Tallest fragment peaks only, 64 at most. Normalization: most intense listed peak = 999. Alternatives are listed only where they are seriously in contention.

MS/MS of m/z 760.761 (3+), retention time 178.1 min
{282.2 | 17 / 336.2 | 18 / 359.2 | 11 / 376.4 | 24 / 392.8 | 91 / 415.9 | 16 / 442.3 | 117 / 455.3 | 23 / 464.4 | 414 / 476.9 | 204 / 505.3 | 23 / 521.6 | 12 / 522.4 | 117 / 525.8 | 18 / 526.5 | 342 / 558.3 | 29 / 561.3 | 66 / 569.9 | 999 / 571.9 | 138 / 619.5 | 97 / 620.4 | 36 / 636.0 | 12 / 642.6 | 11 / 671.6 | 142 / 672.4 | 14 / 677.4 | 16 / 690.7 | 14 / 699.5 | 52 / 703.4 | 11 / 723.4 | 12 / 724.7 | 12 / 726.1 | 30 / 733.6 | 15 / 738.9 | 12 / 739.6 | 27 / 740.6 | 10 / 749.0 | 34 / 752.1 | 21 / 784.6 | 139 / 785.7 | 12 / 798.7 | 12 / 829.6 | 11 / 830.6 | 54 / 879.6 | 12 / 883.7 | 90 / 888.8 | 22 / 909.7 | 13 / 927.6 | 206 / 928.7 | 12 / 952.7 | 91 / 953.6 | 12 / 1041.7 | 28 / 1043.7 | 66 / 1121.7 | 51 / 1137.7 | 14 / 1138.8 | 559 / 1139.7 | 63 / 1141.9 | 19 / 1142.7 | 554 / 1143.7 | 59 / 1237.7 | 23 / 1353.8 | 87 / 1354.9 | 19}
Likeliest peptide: [TMT6plex]-NN[Deamidated]VLIVC[Carbamidomethyl]VPNPPIDEK[TMT6plex] (uncertain); or [TMT6plex]-N[Deamidated]NVLIVC[Carbamidomethyl]VPNPPIDEK[TMT6plex] (outside chance)
Neutral mass: 2279.261 Da
Fragment matches (first sequence): y8 2+ (569.9), y8 (1138.8), b8 (1142.7), y6 2+ (464.4), y6 (927.6), b4 (671.6), b5 (784.6), b8 2+ (571.9), b2-NH3 (442.3), b7 2+ (522.4), y9 2+ (619.5), b5 2+ (392.8), b6 (883.7), b10 (1353.8), b7 (1043.7), y8 M+1 (1139.7), b8 M+1 (1143.7), y5 (830.6), y10 2+ (699.5), y8-NH3 (1121.7), y11 2+ (749.0), b11 2+ (726.1), b3 (558.3), y7 (1041.7), y1 (376.4), y2 (505.3), y9 (1237.7), b14 2+ (888.8), b10 M+1 (1354.9), b4 M+1 (672.4), y6 M+1 (928.7), b5 M+1 (785.7)

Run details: Organism of origin: Homo sapiens. Conditions of this sample: run type: fraction series; strain: Jurkat; material: cells; health: T-cell acute lymphoblastic leukemia cell line; time: 4 hours; tmt channels: vehicle (DMSO) x3, ALV1 1 µM, ALV2 1 µM; fraction: 20. The digesting enzyme was trypsin. These are CID spectra acquired on Orbitrap Fusion Lumos. Expect fragment mass errors of up to 0.5 m/z.